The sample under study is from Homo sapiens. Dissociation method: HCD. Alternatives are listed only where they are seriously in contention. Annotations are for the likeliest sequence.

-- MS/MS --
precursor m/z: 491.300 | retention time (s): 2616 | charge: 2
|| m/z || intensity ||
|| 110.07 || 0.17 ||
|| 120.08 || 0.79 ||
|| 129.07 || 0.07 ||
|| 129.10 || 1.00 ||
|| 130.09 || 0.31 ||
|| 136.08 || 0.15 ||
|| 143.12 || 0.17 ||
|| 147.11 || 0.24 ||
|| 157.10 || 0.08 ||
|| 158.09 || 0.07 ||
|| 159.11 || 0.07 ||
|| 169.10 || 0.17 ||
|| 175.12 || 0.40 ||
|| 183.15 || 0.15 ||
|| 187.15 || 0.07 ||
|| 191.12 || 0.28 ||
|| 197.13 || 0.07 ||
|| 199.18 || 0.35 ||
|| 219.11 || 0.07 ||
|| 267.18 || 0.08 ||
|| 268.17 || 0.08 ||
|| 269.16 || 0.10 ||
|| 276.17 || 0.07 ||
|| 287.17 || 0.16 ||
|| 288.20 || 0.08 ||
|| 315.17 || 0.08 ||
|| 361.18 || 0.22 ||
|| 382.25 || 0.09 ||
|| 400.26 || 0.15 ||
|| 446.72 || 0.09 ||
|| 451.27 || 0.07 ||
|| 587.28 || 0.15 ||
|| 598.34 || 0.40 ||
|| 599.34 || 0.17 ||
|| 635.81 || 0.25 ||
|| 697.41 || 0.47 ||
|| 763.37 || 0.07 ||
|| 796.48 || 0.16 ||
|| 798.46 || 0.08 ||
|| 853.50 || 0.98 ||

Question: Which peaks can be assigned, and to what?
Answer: [(120.08, "Imm-F"), (129.10, "internal GV-CO"), (136.08, "Imm-Y"), (157.10, "internal GV"), (158.09, "y1-NH3"), (169.10, "b2-NH3"), (175.12, "y1"), (267.18, "b3-H2O"), (268.17, "b3-NH3"), (451.27, "y3"), (598.34, "y4"), (697.41, "y5"), (796.48, "y6"), (853.50, "y7")]

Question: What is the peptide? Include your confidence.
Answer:
#1 KGVVFLYR - 0.99

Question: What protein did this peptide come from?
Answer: Brevican core protein (BCAN, Q96GW7), residues 155 to 162.

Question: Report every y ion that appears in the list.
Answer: y1, y3, y4, y5, y6 and y7.

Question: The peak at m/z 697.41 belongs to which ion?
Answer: Identity of m/z 697.41: y5 - the last 5 residues (VFLYR), charge 1+.